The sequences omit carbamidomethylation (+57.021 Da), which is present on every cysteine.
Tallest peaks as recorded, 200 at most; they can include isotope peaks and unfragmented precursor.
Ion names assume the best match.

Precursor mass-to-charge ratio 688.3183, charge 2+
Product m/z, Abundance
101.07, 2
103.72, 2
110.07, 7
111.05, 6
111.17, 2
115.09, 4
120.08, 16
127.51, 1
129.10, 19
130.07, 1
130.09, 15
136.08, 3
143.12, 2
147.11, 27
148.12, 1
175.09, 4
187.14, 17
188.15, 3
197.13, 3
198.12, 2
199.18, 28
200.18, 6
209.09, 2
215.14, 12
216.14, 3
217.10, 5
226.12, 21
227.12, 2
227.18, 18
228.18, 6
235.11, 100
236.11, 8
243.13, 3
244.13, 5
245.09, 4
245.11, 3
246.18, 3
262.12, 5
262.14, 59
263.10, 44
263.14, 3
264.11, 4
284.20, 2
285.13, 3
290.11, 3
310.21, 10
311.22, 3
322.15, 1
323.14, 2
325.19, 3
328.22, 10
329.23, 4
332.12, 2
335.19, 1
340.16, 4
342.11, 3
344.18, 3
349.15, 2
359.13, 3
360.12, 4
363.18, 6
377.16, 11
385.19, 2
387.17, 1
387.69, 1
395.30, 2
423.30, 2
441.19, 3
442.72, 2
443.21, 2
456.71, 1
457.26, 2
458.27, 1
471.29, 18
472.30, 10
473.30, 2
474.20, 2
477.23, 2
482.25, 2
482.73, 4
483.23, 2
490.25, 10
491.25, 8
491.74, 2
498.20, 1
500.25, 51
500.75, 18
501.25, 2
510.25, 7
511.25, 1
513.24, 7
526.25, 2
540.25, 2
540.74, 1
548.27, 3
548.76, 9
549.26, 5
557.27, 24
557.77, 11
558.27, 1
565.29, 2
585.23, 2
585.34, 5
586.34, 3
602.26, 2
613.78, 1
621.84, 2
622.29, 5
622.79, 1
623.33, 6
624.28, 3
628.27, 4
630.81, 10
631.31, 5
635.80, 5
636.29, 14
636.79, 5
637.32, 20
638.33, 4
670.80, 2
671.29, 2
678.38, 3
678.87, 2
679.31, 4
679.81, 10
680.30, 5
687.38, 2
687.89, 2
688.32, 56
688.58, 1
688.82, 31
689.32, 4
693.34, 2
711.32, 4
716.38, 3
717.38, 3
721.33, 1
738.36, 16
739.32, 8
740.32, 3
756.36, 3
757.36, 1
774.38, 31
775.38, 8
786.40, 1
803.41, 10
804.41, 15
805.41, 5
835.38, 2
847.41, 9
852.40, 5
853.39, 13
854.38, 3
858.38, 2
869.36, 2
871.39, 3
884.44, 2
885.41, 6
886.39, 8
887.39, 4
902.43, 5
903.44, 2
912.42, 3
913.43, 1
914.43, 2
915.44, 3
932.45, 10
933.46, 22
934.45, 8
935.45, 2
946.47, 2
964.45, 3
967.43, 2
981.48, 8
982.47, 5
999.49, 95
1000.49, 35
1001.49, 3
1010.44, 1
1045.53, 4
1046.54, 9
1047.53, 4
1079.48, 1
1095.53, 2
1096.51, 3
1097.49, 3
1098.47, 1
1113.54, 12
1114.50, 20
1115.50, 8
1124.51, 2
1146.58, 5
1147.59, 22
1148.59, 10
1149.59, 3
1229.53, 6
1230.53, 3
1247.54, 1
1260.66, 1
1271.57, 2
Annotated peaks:
- y1, 147.11
- y2, 262.14
- y3, 377.16
- y4, 490.25
- y5, 637.32
- y6, 774.38
- y6^2+, 387.69
- y7, 902.43
- y8, 999.49
- y8^2+, 500.25
- y9, 1113.54
- y9^2+, 557.27
- y10^2+, 630.81
- b2, 263.10
- b4, 474.20
- b5, 602.26
- b6, 739.32
- b7, 886.39
- b9, 1114.50
- b10, 1229.53
- y1-H2O, 129.10
- y1-NH3, 130.09
- y2-H2O, 244.13
- y2-NH3, 245.11
- y6-H2O, 756.36
- y7-NH3, 885.41
- y7-H2O^2+, 442.72
- y7-NH3^2+, 443.21
- y8-H2O, 981.48
- y8-NH3, 982.47
- y8-H2O^2+, 491.25
- y9-H2O, 1095.53
- y9-H2O^2+, 548.27
- y9-NH3^2+, 548.76
- y10-NH3^2+, 622.29
- b2-H2O, 245.09
- b3-H2O, 359.13
- b3-NH3, 360.12
- b5-NH3, 585.23
- b7-NH3, 869.36
- a2, 235.11
- a3, 349.15
- a6, 711.32
- a7, 858.38
- precursor-H2O^2+, 679.31
- precursor-NH3^2+, 679.81
- precursor^2+, 688.32
- PQ-CO internal, 198.12
- PQ internal, 226.12
- FN internal, 262.12
- HF internal, 285.13
- NPQ internal, 340.16
- PQH internal, 363.18
- PQHF internal, 510.25
- HFLD internal, 513.24
- PQHFL internal, 623.33
- PQHFLD internal, 738.36
- imm(Q), 101.07
- imm(H), 110.07
- imm(F), 120.08
- y1 iso1, 148.12
- PQ internal iso1, 227.12
- a2 iso1, 236.11
- y2 iso1, 263.14
- b2 iso1, 264.11
- y8^2+ iso1, 500.75
- y8^2+ iso2, 501.25
- PQHF internal iso1, 511.25
- y9-NH3^2+ iso1, 549.26
- y9^2+ iso1, 557.77
- y9^2+ iso2, 558.27
- y10-NH3^2+ iso1, 622.79
- y10^2+ iso1, 631.31
- y5 iso1, 638.33
- precursor-NH3^2+ iso1, 680.30
- precursor^2+ iso1, 688.82
- precursor^2+ iso2, 689.32
- y6-H2O iso1, 757.36
- y6 iso1, 775.38
- b7 iso1, 887.39
- y7 iso1, 903.44
- y8 iso1, 1000.49
- y8 iso2, 1001.49
- b9 iso1, 1115.50
- b10 iso1, 1230.53
Call: DFNPQHFLDDK (confident, 99%)
PTMs: none | Chemical formula: C62H86N16O20 | Theoretical neutral mass: 1374.6204 Da | Error: +1.2 ppm | Share of listed intensity explained: 66% | Bonds covered: 10 of 10 | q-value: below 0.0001

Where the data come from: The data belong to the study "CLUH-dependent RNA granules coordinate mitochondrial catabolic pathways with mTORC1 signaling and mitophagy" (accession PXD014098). The origin of the sample is Mus musculus. Sample conditions: material: primary hepatocytes; genotype: liver-specific Cluh knockout. The protease used was trypsin. Spectra were recorded on Q Exactive using HCD fragmentation.